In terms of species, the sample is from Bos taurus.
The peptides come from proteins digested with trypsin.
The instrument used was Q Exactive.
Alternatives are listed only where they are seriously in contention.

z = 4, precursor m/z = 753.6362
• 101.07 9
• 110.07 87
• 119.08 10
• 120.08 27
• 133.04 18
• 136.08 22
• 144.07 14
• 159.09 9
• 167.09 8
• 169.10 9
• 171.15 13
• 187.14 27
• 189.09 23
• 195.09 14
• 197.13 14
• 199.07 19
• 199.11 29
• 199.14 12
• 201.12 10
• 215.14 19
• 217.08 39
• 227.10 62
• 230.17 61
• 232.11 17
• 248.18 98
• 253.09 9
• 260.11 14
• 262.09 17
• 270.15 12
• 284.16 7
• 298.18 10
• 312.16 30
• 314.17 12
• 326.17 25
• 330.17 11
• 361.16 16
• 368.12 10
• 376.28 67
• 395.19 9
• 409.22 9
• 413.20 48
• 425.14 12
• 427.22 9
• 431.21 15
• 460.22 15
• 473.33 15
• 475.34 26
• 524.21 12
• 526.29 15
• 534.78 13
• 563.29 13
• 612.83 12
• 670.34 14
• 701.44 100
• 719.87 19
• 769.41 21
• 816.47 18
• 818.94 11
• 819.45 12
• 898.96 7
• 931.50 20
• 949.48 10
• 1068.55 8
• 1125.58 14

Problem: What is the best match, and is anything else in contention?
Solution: DTLTISGTPEVTC[Carbamidomethyl]VVVDVGHDDPEVK[TMT6plex], almost certain, 99%

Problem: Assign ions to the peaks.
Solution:
immonium H	110.07
immonium C(cam)	133.04
int. GH-28	167.09
int. VV-28	171.15
int. TL-28	187.14
a2	189.09
int. GH	195.09
int. TL-18	197.13
b2-18	199.07
int. TP	199.11
int. VV	199.14
int. IS	201.12
int. TL	215.14
b2	217.08
int. PE	227.10
whole tag	230.17
int. C[Carbamidomethyl]V-28	232.11
int. HD	253.09
int. C[Carbamidomethyl]V	260.11
int. TC[Carbamidomethyl]	262.09
b3-18	312.16
int. VVD	314.17
int. PEV	326.17
b3	330.17
int. VTC[Carbamidomethyl]	361.16
int. HDD	368.12
y1	376.28
b4-18	413.20
int. GHDD	425.14
int. TPEV	427.22
b4	431.21
int. VTC[Carbamidomethyl]V	460.22
y2	475.34
b5-18	526.29
y7^2	534.78
y8^2	563.29
y9^2	612.83
y10^2	670.34
y4	701.44
y11^2	719.87
y12^2	769.41
y5	816.47
y13^2	818.94
y13^2 13C	819.45
y14^2	898.96
y6	931.50
y15^2	949.48
y7	1068.55
y8	1125.58

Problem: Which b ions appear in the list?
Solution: b2, b3 and b4.

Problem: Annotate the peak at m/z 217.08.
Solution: Identity of m/z 217.08: b2 - the first 2 residues (DT), charge 1+.

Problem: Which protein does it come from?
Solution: Ig-like domain-containing protein (A0A3Q1M3L6), residues 155 to 180.

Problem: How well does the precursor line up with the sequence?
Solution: The error is +4.9 ppm relative to the theoretical m/z of 753.6325.